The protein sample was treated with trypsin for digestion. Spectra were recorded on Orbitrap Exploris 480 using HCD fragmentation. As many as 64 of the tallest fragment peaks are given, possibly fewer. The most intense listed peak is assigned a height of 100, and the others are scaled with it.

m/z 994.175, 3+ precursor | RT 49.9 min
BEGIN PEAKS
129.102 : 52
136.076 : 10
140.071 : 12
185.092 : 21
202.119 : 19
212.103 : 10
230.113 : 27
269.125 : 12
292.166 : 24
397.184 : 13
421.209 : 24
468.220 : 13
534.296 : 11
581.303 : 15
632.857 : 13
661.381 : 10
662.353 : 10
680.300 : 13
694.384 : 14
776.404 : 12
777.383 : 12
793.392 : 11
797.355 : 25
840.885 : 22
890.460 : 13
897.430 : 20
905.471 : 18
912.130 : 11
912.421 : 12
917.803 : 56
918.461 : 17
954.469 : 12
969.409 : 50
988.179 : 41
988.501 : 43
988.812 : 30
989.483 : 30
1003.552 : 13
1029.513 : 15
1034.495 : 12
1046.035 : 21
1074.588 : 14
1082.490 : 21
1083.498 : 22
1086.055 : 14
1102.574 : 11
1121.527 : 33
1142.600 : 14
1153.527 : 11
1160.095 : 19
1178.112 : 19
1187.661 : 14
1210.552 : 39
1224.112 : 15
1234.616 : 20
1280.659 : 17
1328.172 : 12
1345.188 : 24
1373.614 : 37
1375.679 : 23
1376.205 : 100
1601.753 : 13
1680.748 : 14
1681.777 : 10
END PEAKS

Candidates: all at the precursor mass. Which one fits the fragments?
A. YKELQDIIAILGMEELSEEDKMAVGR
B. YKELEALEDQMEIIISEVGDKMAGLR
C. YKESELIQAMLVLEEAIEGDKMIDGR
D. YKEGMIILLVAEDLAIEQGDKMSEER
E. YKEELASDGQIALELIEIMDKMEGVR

Option A: YKELQDIIAILGMEELSEEDKMAVGR. Matched fragment ions of the b and y series: 24 for A, 6 for B, 4 for C, 4 for D and 6 for E.

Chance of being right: 99%
Fragment annotation: 988.501 -> parent-NH3+++; 988.179 -> parent-H2O+++; 1121.527 -> y10+; 989.483 -> y18++; 1345.188 -> y24++; 421.209 -> b3+; 292.166 -> b2+; 840.885 -> y15++; 1046.035 -> y19++; 1234.616 -> y11+; 897.430 -> y16++; 1160.095 -> y21++; 1280.659 -> y23++; 1029.513 -> b18-H2O++; 1224.112 -> y22++; 1680.748 -> y15+; 1074.588 -> b9+; 1187.661 -> b10+; 890.460 -> b7+; 1003.552 -> b8+; 777.383 -> b6+; 776.404 -> y7+; 1034.495 -> y9+; 534.296 -> b4+; 1102.574 -> y20++; 661.381 -> y6+; 136.076 -> Imm-Y; 662.353 -> b5+